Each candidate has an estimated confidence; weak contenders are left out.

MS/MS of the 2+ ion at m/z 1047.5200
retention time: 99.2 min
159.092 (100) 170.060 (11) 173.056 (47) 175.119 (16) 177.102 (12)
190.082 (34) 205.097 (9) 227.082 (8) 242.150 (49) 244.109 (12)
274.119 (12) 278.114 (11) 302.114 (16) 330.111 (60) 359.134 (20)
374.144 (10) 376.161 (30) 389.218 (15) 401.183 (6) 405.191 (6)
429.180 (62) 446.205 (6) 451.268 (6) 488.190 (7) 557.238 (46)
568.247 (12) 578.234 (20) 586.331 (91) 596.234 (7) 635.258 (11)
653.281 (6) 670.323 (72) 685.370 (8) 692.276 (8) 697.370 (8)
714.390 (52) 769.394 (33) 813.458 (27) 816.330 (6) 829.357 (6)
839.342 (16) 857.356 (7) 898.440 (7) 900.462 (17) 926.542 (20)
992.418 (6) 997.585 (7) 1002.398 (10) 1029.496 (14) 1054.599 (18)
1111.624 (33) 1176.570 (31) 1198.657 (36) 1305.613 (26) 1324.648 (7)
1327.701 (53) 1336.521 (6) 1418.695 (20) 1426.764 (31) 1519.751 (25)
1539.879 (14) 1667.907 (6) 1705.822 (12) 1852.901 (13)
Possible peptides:
* LQFWTLEFESQSFLYR, probability 0.99
Formula: C101H140N22O27 | Theoretical neutral mass: 2093.0258 Da | Backbone bonds with an ion: 11 of 15 | Protein: tRNA pseudouridine synthase-like 1 (Pusl1, A2ADA5) | Residues: 217-232 | Taxon: Mus musculus | Precursor neutral mass: 2093.025 Da | Order not fixed by the main ion series: L1-Q2, S10-Q11, S12-F13, L14-Y15
Peak labels:
m/z 159.092: Imm-W
m/z 242.150: b2
m/z 1176.570: y9
m/z 1305.613: y10
m/z 1519.751: y12
m/z 1418.695: y11
m/z 900.462: y7
m/z 175.119: y1
m/z 389.218: b3
m/z 1029.496: y8
m/z 1852.901: y14
m/z 1705.822: y13
m/z 685.370: y5
m/z 451.268: y3

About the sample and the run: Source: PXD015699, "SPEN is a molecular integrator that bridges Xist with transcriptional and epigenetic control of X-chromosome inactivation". The sample is from Mus musculus. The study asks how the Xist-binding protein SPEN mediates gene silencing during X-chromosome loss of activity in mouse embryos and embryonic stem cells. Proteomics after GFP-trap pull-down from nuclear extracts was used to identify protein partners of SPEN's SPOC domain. Recorded for this sample: material: nuclear extract; extract: GFP-trap immunoprecipitate. Proteins were cut into peptides with trypsin. Data were collected with HCD fragmentation on Q Exactive HF-X.